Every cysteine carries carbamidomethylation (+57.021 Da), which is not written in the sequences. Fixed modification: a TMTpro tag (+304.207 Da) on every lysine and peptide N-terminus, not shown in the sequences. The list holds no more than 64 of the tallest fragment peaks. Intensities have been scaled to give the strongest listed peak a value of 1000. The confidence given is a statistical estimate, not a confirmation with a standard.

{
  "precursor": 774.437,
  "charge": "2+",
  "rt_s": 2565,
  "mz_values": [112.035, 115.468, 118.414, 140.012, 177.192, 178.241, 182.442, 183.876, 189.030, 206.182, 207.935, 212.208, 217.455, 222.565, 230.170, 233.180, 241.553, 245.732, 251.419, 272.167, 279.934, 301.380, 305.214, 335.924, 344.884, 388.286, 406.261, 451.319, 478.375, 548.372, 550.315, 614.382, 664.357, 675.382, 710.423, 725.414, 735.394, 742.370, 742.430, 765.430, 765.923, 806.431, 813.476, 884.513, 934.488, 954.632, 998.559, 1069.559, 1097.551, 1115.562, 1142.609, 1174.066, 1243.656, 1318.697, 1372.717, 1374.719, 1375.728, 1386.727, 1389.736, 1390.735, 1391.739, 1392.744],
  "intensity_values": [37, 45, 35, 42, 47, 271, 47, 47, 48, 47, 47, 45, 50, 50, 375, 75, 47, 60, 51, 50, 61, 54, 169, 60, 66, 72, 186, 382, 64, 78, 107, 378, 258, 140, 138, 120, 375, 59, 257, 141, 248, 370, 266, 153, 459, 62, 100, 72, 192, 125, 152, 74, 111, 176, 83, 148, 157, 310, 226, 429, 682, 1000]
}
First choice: TGSNAAQYK - 99%
Mods: only the fixed ones
Calculated monoisotopic mass: 1546.8601 Da
Intensity explained: 40%
Bond coverage: 7 of 8
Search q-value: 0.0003
Protein's organism: Homo sapiens
Observed mass: 1546.859 Da
Residues the ladder does not order: G2-S3
Fragment ions:
y1	451.319
y2	614.382
y4	813.476
y5	884.513
y6	998.559
y8	1142.609
b1	406.261
b3	550.315
b4	664.357
b5	735.394
b6	806.431
b7	934.488
b8	1097.551
y3-NH3	725.414
a8	1069.559
precursor-H2O++	765.430
precursor-NH3++	765.923
tag ion	305.214

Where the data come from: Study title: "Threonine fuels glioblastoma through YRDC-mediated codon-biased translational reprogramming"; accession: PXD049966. This sample is of Homo sapiens origin. Protein digestion was performed with trypsin. Fragment spectra were generated by HCD and measured on Orbitrap Fusion Lumos.